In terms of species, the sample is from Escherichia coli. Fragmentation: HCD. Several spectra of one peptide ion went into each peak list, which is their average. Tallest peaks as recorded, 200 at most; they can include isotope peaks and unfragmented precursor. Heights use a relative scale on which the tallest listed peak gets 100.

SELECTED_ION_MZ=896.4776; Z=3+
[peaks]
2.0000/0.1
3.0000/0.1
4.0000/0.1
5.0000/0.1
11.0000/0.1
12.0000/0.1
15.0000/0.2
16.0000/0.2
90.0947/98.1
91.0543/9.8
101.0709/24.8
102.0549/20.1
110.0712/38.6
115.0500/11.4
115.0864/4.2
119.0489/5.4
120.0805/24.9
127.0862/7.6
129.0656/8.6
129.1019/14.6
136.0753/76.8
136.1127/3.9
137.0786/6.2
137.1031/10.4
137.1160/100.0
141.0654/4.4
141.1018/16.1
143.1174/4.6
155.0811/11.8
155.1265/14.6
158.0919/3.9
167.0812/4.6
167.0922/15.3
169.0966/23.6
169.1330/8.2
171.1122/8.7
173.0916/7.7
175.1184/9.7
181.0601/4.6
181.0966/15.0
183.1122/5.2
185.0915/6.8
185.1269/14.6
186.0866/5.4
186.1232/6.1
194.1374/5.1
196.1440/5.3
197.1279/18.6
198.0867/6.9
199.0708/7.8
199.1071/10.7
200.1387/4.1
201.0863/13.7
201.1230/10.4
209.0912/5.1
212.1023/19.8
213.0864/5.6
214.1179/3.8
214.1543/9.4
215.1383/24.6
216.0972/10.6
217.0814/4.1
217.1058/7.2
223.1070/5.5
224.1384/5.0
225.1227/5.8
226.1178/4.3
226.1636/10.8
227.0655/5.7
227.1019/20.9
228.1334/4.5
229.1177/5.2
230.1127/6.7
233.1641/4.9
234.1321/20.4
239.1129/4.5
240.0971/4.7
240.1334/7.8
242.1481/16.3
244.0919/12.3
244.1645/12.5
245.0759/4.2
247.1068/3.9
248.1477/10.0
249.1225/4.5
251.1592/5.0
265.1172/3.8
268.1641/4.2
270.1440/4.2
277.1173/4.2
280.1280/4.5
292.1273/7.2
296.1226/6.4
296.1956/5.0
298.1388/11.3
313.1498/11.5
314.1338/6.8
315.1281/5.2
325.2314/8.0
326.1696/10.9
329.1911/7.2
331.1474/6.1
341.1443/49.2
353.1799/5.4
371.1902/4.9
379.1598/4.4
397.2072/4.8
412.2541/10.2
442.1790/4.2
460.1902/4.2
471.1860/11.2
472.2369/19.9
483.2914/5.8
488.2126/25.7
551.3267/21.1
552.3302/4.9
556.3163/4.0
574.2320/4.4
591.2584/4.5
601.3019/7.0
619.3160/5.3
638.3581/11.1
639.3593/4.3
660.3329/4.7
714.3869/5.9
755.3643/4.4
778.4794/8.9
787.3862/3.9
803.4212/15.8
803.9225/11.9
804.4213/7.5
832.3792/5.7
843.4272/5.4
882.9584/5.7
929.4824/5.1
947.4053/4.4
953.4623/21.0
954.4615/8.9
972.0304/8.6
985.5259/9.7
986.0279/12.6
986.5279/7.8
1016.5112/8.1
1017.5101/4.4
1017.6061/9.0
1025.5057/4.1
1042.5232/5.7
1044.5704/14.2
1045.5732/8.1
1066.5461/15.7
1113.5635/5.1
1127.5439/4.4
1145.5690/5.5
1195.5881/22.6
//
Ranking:
#1 QLEK(+8.01)ELQQLKEQAAAQESANLSSK(+8.01) - strong, 90%
Formula: C100[13C]12H191N29[15N]4O42; Source protein: Alanine--tRNA ligase (alaS, P00957); Residues: 741-764; Protein's organism: Escherichia coli; Residues whose order the peaks leave open: Q1-L2, K4-A13, A15-Q16, S18-A19, N20-L21
Ion assignments:
y1-H2O 137.1160
a1 101.0709
y9-H2O 953.4623
Imm-E 102.0549
b2 242.1481
b19++ 1066.5461
y1 155.1265
a2 214.1543
y9-H2O isotope 954.4615
y3 329.1911
y7 714.3869
b2-NH3 225.1227
y10 1042.5232
y8 843.4272
b3-H2O 353.1799
b5-NH3 619.3160
y11 1113.5635
b2-H2O 224.1384
b3 371.1902
y5-NH3++ 270.1440
y10-NH3 1025.5057
y5 556.3163